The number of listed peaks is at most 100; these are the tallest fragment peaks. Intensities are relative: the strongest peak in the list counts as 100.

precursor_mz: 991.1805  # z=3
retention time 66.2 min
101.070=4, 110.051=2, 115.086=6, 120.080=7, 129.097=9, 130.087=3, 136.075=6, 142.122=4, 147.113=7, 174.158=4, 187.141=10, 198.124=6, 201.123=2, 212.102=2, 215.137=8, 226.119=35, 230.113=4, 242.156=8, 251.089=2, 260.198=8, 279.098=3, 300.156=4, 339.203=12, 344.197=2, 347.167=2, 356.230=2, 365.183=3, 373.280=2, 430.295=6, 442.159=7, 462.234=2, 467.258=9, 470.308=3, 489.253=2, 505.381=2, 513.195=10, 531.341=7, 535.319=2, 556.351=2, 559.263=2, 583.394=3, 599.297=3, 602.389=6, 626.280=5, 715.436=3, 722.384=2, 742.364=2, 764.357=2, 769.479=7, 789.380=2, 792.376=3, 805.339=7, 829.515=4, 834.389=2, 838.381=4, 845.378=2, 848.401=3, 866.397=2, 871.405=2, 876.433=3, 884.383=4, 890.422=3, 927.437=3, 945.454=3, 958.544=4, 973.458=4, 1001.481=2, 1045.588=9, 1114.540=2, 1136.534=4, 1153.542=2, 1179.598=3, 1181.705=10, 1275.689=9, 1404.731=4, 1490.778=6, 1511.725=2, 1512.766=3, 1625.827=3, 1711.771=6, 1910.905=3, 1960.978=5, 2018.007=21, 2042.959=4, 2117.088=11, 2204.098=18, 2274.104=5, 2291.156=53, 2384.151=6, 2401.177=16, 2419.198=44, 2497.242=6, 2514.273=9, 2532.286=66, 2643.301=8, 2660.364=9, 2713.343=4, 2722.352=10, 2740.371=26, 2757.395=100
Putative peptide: LTPQLQSSVGFSTLSQETSENLATGILK and a sodium ion in place of a proton (+21.982 Da), position not fixed by the fragments (0.90)
Neutral mass: 2970.520 Da
Annotated peaks: 147.113 y1 | 260.198 y2 | 373.280 y3 | 187.141 y3++ | 430.295 y4 | 531.341 y5 | 602.389 y6 | 829.515 y8 | 958.544 y9 | 1045.588 y10 | 1512.766 y14 | 1625.827 y15 | 1960.978 y18 | 2018.007 y19 | 2117.088 y20 | 2204.098 y21 | 2291.156 y22 | 2419.198 y23 | 2532.286 y24 | 2660.364 y25 | 2757.395 y26 | 215.137 b2 | 130.087 y1-NH3 | 2274.104 y22-NH3 | 2401.177 y23-H2O | 2514.273 y24-H2O | 2643.301 y25-NH3 | 2740.371 y26-NH3 | 535.319 b5-H2O | 198.124 int. PQ-CO | 201.123 int. LS | 212.102 int. ATG-H2O | 226.119 int. PQ | 230.113 int. ATG | 339.203 int. PQL | 467.258 int. PQLQ | 101.070 immonium Q | 120.080 immonium F

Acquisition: Protease: trypsin.